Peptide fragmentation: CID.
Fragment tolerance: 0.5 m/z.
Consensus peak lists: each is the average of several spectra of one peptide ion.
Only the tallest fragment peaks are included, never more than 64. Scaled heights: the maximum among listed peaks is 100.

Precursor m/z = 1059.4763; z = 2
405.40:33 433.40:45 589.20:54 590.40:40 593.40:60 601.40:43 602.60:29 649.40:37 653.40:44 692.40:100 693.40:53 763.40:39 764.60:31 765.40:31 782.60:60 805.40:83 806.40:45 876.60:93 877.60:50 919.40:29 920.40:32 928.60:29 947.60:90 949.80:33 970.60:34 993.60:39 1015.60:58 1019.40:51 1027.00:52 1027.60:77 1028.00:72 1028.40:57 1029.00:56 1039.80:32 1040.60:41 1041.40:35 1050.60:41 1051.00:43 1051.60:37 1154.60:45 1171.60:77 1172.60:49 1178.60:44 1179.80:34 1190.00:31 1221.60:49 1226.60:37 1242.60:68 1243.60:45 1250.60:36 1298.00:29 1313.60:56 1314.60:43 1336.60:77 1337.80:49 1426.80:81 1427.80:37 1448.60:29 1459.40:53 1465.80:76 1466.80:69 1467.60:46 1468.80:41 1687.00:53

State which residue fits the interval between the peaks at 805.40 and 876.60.
The gap comes to 71.20. The residue that fits is alanine (A), residue mass 71.04.

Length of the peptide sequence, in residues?
18 residues long.

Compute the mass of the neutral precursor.
Take the m/z, subtract 1.00728, multiply what remains by 2, and you get 2116.938 Da.

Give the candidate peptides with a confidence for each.
1. Q[-17.0265]AHLC[+57.0215]VLAANC[+57.0215]DEPM[+15.9949]YVK - 0.99

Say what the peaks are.
653.40 (y5), 782.60 (y6 +E), 1171.60 (y9 +NC[+57.0215]D), 1242.60 (y10 +A), 1313.60 (y11 +A), 1426.80 (y12 +L), 433.40 (b4), 593.40 (b5 +C[+57.0215]), 692.40 (b6 +V), 805.40 (b7 +L), 876.60 (b8 +A), 947.60 (b9 +A), 1221.60 (b11 +NC[+57.0215]), 1336.60 (b12 +D), 1465.80 (b13 +E), 1448.60 (b13-NH3), 1050.60 (p-H2O++), 693.40 (b6 isotope), 806.40 (b7 isotope), 877.60 (b8 isotope), 1172.60 (y9 isotope), 1243.60 (y10 isotope), 1314.60 (y11 isotope), 1427.80 (y12 isotope), 1466.80 (b13 isotope)

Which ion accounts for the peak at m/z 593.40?
m/z 593.40 is identified as b5, representing the first 5 residues (QAHLC), charge 1+.

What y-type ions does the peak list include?
y5, y6, y9, y10, y11 and y12.

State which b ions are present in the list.
b4, b5, b6, b7, b8, b9, b11, b12 and b13.